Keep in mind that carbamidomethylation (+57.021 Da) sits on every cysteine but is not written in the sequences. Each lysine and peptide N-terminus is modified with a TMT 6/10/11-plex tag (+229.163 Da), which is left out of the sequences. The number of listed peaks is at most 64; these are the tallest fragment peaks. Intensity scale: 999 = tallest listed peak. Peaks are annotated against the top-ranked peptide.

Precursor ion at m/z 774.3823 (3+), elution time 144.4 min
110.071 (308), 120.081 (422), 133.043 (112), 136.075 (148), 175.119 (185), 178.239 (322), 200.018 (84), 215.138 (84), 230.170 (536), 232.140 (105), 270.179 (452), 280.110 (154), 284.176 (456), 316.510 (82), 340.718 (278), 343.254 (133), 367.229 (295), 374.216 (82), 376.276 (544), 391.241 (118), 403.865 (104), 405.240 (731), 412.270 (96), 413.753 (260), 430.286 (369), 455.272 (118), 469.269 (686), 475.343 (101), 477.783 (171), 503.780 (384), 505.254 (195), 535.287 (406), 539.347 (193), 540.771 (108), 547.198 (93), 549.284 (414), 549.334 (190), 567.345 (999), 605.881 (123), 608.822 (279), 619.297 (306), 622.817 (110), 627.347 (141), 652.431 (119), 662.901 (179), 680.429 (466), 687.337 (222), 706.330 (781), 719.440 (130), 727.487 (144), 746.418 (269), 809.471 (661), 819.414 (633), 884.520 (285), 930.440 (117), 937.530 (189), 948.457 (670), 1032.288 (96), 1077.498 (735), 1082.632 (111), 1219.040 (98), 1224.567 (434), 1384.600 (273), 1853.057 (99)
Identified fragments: y1 +R (175.119); y2 +G (232.140); y4 +AA (374.216); y5 +M (505.254); y6 +N (619.297); y7 +S (706.330); y8 +L (819.414); y9 +E (948.457); y10 +E (1077.498); y11 +F (1224.567); y12 +C (1384.600); b1 +I (343.254); b2 +S (430.286); b3 +H (567.345); b3^2 (284.176); b4 +L (680.429); b4^2 (340.718); b5 +E (809.471); b5^2 (405.240); b6 +Q (937.530); b6^2 (469.269); b7^2 +C (549.284); b8^2 +F (622.817); b9^2 +E (687.337); y9-H2O (930.440); b3-H2O (549.334); b7-NH3^2 (540.771); a3 (539.347); a4 (652.431); Imm-H (110.071); Imm-F (120.081); Imm-C(cam) (133.043); whole tag (230.170)
Peptide: ISHLEQCFEELSNMAAGR (secure, 99%)
Elemental formula: C95[13C]4H158N27[15N]O32S2; Error: +4.6 ppm; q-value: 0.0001; Protein match: Spectrin beta chain (SPTB, A0ABI8ABE0); Residues: 612-629; Organism: Felis catus; Measured neutral mass: 2320.125 Da; Residues the ladder does not order: none

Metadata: Sample species: Felis catus. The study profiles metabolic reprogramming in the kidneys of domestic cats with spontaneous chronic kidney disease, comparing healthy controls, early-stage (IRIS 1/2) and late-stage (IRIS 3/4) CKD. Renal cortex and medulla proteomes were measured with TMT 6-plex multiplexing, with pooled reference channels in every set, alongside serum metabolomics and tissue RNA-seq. Recorded for this sample: material: kidney medulla. Digestion of the proteins employed trypsin. Instrument for these spectra: Orbitrap Fusion Lumos.